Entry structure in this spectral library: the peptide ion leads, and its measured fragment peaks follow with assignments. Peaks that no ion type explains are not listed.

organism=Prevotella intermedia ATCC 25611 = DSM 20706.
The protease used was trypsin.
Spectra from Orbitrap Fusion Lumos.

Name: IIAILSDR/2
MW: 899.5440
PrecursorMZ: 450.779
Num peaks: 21
86.096 64 immonium L/I
157.133 5 int IA-CO
158.092 2 y1-NH3+
175.119 19 y1+
185.128 7 int IA
199.180 61 a2+
201.123 1 int LS
203.067 1 int SD
227.175 23 b2+
273.119 2 y2-NH3+
298.212 12 b3+
360.151 5 y3-NH3+
377.178 7 y3+
385.244 1 int AILS
473.235 4 y4-NH3+
490.262 20 y4+
603.346 18 y5+
656.372 2 y6-H2O+
657.357 1 y6-NH3+
674.382 100 y6+
787.466 12 y7+
Probability: 99%

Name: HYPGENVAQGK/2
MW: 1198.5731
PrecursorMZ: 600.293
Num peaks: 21
87.055 2 immonium N
110.071 32 immonium H
129.102 28 y1-H2O+
130.086 9 y1-NH3+
136.075 10 immonium Y
147.113 16 y1+
171.112 5 int VA
204.134 10 y2+
273.135 93 a2+
301.129 88 b2+
332.194 5 y3+
398.167 5 int PGEN
403.230 10 y4+
450.233 11 y9++
497.236 10 int PGENV
531.764 5 y10++
568.273 5 int PGENVA
616.343 5 y6+
882.433 10 y9-NH3+
899.459 100 y9+
1062.526 6 y10+
Probability: 99%